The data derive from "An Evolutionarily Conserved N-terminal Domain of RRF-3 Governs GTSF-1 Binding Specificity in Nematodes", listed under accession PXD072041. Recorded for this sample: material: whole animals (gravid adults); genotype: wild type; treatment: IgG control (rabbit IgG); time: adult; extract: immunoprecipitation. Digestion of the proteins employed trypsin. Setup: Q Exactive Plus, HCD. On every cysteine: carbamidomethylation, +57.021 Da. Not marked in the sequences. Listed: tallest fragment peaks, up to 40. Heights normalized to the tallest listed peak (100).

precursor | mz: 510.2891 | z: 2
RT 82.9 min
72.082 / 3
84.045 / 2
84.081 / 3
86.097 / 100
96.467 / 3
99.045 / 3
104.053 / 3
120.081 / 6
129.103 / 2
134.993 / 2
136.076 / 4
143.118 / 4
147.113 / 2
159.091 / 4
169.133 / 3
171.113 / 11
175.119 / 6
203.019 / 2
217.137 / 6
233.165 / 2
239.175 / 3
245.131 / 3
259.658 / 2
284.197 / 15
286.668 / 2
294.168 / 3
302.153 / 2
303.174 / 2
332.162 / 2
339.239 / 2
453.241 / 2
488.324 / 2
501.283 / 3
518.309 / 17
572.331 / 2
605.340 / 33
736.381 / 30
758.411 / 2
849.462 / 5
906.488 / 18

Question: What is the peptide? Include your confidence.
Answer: LGLMSPFVR
Assignment confidence: 99%
Not ruled out: none

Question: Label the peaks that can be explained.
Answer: Imm-V at 72.082, Imm-L/I at 86.097, Imm-M at 104.053, Imm-F at 120.081, a2 at 143.118, b2 at 171.113, y1 at 175.119, int LM-CO at 217.137, int LM at 245.131, y4++ at 259.658, b3 at 284.197, y5-H2O++ at 294.168, int GLM at 302.153, y5++ at 303.174, int LMS at 332.162, precursor-H2O++ at 501.283, y4 at 518.309, y5 at 605.340, y6 at 736.381, y7 at 849.462, y8 at 906.488